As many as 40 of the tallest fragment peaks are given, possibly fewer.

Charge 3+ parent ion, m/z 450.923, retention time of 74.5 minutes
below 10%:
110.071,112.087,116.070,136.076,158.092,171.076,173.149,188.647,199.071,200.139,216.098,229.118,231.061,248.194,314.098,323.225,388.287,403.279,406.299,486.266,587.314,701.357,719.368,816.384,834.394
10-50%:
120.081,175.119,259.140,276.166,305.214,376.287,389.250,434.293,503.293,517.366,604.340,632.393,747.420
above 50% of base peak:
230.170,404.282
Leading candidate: (+304.21)-VIDDTNITR
Confidence in the match: 0.99
Calculated mass: 1349.7475 Da
Bonds covered: 8 of 8
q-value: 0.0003
Protein: Keratin, type I cytoskeletal 18 (KRT18, P05783)
Location: 188-196
Order taken from the database: none
Matched peaks: 175.119 y1 | 276.166 y2 | 389.250 y3 | 503.293 y4 | 604.340 y5 | 719.368 y6 | 834.394 y7 | 404.282 b1 | 517.366 b2 | 632.393 b3 | 747.420 b4 | 158.092 y1-NH3 | 259.140 y2-NH3 | 486.266 y4-NH3 | 587.314 y5-NH3 | 701.357 y6-H2O | 816.384 y7-H2O | 376.287 a1 | 216.098 internal TN | 229.118 internal ID | 231.061 internal DD | 112.087 imm. R-NH3 | 305.214 cleaved tag

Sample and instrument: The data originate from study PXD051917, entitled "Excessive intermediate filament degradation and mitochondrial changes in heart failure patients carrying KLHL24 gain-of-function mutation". The sample comes from Homo sapiens. Proteins were subjected to digestion with trypsin. The spectra come from Orbitrap Exploris 480, and fragmentation was by HCD.